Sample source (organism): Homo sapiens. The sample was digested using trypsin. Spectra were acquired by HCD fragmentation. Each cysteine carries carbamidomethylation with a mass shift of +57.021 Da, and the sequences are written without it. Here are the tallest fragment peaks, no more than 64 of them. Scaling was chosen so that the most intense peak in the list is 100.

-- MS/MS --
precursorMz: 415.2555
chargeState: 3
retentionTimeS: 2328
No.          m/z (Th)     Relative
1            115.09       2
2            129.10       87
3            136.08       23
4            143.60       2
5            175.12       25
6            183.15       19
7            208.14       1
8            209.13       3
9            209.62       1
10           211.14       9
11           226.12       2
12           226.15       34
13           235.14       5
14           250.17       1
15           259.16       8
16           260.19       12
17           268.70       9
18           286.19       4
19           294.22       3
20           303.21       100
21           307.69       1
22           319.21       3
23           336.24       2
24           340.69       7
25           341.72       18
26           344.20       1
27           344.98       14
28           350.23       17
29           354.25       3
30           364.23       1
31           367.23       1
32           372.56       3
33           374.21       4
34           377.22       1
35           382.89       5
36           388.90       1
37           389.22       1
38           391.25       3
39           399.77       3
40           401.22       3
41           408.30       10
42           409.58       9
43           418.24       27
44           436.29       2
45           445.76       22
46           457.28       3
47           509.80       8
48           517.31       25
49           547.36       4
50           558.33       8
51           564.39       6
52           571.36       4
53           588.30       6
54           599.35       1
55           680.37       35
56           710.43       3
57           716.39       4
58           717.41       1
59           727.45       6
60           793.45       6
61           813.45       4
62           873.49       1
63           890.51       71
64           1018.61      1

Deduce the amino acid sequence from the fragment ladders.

Given a precursor m/z of 415.2555 and a charge of 3+, the neutral mass equals 1242.745 Da.

Beginning at water plus a proton (19.018), read the y ions from the C-terminus:
y1 175.12: +156.10 = R
y2 303.21: +128.09 = K
y3 418.24: +115.03 = D
y4 517.31: +99.07 = V
y5 680.37: +163.06 = Y
y6 793.45: +113.08 = L/I
y7 890.51: +97.06 = P
y8 1018.61: +128.10 = K
Interval from the last y ion to the full peptide (MH+): 225.14 = a gap (could be K + P, in either order)

b ladder (N-terminus first), start = proton (1.007):
b2 226.15: +225.14 = a gap (could be K + P, in either order)
b3 354.25: +128.10 = K
b5 564.39: +210.14 = a gap (could be L/I + P, in either order)
b6 727.45: +163.06 = Y

Partial sequence: <225.14>KPLYVDKR. Read L as L or I.

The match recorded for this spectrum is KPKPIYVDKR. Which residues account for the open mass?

225.14 = KP (calculated 225.148)
Whole peptide: calculated 1242.745 Da, measured 1242.745.

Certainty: 99%
Matched peaks: [(303.21, "y2"), (890.51, "y7"), (680.37, "y5"), (226.15, "b2"), (418.24, "y3"), (517.31, "y4"), (175.12, "y1"), (136.08, "Imm-Y"), (445.76, "y7++"), (183.15, "int PI-CO"), (409.58, "prec-NH3+++"), (211.14, "int PI"), (259.16, "y4++"), (509.80, "y8++"), (558.33, "y9++"), (340.69, "y5++"), (564.39, "b5"), (727.45, "b6"), (588.30, "int PIYVD"), (793.45, "y6"), (374.21, "int PIY"), (286.19, "y2-NH3"), (547.36, "b5-NH3"), (716.39, "int PIYVDK"), (354.25, "b3"), (372.56, "y9+++"), (209.13, "b2-NH3"), (401.22, "y3-NH3"), (710.43, "b6-NH3"), (336.24, "b3-H2O"), (143.60, "y2-NH3++"), (436.29, "int PKPI"), (209.62, "y3++"), (364.23, "b6++"), (873.49, "y7-NH3"), (1018.61, "y8"), (599.35, "int PKPIY"), (208.14, "b2-H2O")]